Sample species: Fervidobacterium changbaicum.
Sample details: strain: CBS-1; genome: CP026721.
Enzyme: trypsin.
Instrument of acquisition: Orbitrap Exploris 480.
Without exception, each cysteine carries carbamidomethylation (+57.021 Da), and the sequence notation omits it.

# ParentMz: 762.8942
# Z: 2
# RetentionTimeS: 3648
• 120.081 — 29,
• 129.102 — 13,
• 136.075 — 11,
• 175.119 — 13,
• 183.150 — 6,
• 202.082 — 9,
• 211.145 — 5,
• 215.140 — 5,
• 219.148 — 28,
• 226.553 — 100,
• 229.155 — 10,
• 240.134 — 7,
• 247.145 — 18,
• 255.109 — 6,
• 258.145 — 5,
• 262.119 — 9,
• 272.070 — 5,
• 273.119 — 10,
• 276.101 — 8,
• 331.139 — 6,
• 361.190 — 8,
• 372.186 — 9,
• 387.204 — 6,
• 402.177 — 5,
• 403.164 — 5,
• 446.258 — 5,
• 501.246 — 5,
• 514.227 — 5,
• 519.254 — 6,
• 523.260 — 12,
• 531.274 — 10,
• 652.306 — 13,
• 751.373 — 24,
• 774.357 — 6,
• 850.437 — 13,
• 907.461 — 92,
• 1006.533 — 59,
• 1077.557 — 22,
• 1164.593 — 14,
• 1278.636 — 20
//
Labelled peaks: 120.08: Imm-F, 136.08: Imm-Y, 175.12: y(1), 202.08: NS internal, 219.15: a(2), 240.13: SAV-H2O internal, 247.15: b(2), 255.11: NSA-H2O internal, 258.15: SAV internal, 262.12: FN internal, 273.12: NSA internal, 361.19: b(3), 372.19: NSAV internal, 501.25: b(5)-H2O, 519.25: b(5), 523.26: y(4), 652.31: y(5), 751.37: y(6), 850.44: y(7), 907.46: y(8), 1006.53: y(9), 1077.56: y(10), 1164.59: y(11), 1278.64: y(12)
Leading candidate: VFNSAVGVVEQGYR
Confidence: high
Alternatives: none in contention
Chemical formula: C68H105N19O21
Precursor mass error: +0.4 ppm
Intensity explained: 69%
Backbone bonds with an ion: 10 of 13
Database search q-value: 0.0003
Source protein: Vitamin B12-dependent ribonucleotide reductase (CBS1_01785, A0ABX5QQ49)
Position in protein: 202-215
Protein's organism: Fervidobacterium changbaicum
Observed mass: 1523.774 Da